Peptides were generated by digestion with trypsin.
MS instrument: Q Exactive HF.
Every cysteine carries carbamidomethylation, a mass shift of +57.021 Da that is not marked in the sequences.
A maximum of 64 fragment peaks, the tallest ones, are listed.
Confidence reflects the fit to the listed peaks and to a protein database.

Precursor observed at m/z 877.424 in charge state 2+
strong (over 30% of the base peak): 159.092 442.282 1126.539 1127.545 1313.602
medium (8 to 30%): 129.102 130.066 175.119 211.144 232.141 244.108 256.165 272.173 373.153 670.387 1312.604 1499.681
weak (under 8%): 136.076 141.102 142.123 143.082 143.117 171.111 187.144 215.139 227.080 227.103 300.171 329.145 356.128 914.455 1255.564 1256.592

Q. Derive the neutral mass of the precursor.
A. M = (m/z − 1.00728) × 2 = 1752.833 Da.

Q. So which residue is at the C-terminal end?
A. R = arginine.

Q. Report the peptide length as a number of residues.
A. Residue count: 16.

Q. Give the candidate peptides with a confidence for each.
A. AAIWGEPDEDLDGLPR [confident, 98%]

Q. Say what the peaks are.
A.
b(2)	143.082
GL-CO internal	143.117
Imm-W	159.092
GL internal	171.111
y(1)	175.119
LP internal	211.144
EP internal	227.103
WG internal	244.108
b(3)	256.165
y(2)	272.173
IW internal	300.171
WGE internal	373.153
y(4)	442.282
y(6)	670.387
y(8)	914.455
y(10)	1126.539
y(12)	1312.604

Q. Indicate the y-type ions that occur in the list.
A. y1, y2, y4, y6, y8, y10 and y12.